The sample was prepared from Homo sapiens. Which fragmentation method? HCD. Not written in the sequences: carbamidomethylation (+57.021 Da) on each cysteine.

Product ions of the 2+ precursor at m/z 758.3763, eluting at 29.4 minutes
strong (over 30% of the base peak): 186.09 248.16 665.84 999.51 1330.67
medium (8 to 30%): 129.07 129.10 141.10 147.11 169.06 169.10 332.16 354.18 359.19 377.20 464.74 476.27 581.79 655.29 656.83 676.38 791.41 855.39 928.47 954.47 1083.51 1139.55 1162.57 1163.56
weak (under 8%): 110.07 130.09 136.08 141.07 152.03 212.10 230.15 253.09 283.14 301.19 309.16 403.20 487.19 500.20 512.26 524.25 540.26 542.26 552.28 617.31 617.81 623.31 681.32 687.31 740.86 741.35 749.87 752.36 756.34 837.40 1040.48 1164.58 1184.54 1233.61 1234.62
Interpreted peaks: 147.11 y1 +K, 248.16 y2 +T, 377.20 y3 +E, 476.27 y4 +V, 676.38 y6 +TV, 791.41 y7 +D, 928.47 y8 +H, 464.74 y8++, 999.51 y9 +A, 1162.57 y10 +Y, 581.79 y10++, 1233.61 y11 +A, 617.31 y11++, 1330.67 y12 +P, 665.84 y12++, 186.09 b2 +GQ, 283.14 b3 +P, 354.18 b4 +A, 1040.48 b10, 1139.55 b11 +V, 129.10 y1-H2O, 130.09 y1-NH3, 230.15 y2-H2O, 359.19 y3-H2O, 656.83 y12-H2O++, 169.06 b2-NH3, 141.10 internal PA-CO, 169.10 internal PA, 253.09 internal HD, 332.16 internal PAY, 403.20 internal PAYA, 487.19 internal YAHD, 540.26 internal PAYAH, 655.29 internal PAYAHD, 110.07 immonium H, 136.08 immonium Y, 617.81 y11++ iso1, 1234.62 y11 iso1
Match: GQPAYAHDTVVETK
Certainty: 0.99
Modified residues: none | Formula: C66H102N18O23 | Mass error: +1.0 ppm | Backbone bonds with an ion: 11 of 13 | Measured neutral mass: 1514.738 Da | Residues whose order the peaks leave open: G1-Q2, T9-V10